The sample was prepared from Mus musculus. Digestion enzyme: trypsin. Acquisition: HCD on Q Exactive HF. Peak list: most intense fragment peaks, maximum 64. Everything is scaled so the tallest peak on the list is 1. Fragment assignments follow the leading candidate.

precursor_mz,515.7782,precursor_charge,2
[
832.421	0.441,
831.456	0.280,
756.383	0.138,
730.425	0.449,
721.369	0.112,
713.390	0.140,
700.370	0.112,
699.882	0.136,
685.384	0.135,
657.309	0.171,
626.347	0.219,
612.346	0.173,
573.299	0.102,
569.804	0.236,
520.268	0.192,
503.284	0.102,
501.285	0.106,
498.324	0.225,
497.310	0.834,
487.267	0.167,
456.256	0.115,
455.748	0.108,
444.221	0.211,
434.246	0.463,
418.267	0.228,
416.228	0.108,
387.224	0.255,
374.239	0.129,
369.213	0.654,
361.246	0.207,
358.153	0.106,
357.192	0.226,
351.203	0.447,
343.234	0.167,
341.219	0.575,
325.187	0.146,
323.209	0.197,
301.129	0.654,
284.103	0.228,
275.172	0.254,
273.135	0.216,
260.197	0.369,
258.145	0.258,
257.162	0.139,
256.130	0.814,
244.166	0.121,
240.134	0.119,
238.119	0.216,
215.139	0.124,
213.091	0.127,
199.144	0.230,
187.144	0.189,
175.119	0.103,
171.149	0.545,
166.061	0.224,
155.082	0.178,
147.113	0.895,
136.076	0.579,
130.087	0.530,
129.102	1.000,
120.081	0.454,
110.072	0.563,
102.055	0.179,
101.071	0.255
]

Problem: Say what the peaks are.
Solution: 147.113 -> y1 | 275.172 -> y2 | 374.239 -> y3 | 244.166 -> y4++ | 730.425 -> y6 | 434.246 -> y7++ | 301.129 -> b2 | 358.153 -> b3 | 657.309 -> b5 | 756.383 -> b6 | 129.102 -> y1-H2O | 130.087 -> y1-NH3 | 257.162 -> y2-H2O | 258.145 -> y2-NH3 | 273.135 -> a2 | 341.219 -> int. LVQ | 357.192 -> int. GWL | 101.071 -> immonium Q | 110.072 -> immonium H | 136.076 -> immonium Y

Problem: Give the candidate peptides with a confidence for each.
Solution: YHGWLVQK (0.99)

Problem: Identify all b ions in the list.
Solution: b2, b3, b5 and b6.

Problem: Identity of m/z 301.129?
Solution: The peak at m/z 301.129 comes from b2, that is, the first 2 residues (YH), charge 1+.